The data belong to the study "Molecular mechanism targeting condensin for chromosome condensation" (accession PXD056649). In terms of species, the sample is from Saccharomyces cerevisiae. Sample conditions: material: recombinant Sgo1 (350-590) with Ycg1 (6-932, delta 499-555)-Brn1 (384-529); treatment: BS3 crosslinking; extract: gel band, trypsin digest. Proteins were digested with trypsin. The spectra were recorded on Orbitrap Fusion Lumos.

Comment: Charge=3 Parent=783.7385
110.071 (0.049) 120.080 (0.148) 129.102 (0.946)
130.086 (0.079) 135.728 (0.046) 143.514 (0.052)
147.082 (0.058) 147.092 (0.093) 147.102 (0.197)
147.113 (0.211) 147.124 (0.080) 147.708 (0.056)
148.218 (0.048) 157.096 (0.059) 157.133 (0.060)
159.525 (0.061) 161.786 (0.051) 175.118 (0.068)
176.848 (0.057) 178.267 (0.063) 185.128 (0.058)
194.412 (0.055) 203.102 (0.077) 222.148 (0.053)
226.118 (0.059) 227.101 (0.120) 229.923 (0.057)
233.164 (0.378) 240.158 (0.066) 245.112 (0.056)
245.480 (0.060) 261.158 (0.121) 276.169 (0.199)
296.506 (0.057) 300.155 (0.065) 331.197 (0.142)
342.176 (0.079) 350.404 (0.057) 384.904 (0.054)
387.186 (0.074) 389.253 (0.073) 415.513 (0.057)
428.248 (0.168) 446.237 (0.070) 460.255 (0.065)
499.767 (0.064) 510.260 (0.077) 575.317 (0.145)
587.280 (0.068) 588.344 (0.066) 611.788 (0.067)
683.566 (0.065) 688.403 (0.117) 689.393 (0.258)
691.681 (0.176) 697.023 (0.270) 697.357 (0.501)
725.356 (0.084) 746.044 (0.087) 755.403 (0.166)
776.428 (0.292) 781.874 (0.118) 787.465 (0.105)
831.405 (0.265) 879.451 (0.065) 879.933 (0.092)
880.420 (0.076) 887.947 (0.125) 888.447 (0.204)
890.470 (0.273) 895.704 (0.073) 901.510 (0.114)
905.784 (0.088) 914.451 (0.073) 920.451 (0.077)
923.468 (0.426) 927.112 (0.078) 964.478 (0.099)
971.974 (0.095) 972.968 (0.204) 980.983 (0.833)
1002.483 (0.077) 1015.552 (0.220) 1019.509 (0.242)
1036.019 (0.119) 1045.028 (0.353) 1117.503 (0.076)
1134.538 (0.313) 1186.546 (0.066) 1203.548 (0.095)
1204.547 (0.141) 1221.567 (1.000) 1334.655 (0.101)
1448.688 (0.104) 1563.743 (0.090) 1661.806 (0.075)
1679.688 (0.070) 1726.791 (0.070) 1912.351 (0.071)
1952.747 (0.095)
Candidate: LFKN(+0.98)AIVNNLSDENSTTRPSK
Confidence in the match: confident
PTMs: deamidation on N4; Calculated monoisotopic mass: 2348.1972 Da; Bond coverage: 18 of 20; Source protein: Shugoshin (SGO1, Q08490); Residues: 508-528; Protein's organism: Saccharomyces cerevisiae; Precursor neutral mass: 2348.194 Da
Fragment ions: y(11) (1221.567); y(1)-H2O (129.102); y(18)++ (980.983); y(19)+++ 13C (697.357); y(17)++ (923.468); a(2) (233.164); y(19)++ (1045.028); y(10) (1134.538); y(7) (776.428); y(8) (890.470); y(19)+++ (697.023); y(15)++ (831.405); y(6) (689.393); y(9) (1019.509); b(9) (1015.552); y(1) (147.113); y(16)++ 13C (888.447); internal FK (276.169); internal KN(+0.98)AI (428.248); imm. F (120.080); b(5) (575.317); y(3) (331.197); y(11)-NH3 (1204.547); y(16)++ (887.947); b(2) (261.158); y(19)-H2O++ (1036.019); y(14)++ (781.874); b(6) (688.403); b(8) (901.510); b(7) (787.465); y(13) (1448.688); y(12) (1334.655); y(11)-H2O (1203.548); y(18)-H2O++ (971.974); y(20)+++ (746.044); internal NNL (342.176); y(1)-NH3 (130.086); internal TT (203.102); y(9)++ (510.260); y(9)-NH3 (1002.483); y(10)-NH3 (1117.503); y(15) (1661.806); y(17)-H2O++ (914.451); b(3) (389.253); internal STTR (446.237); y(5) (588.344); internal N(+0.98)AI (300.155); b(9)-NH3++ (499.767); internal AI-CO (157.133); y(3)-H2O++ (157.096); internal AI (185.128)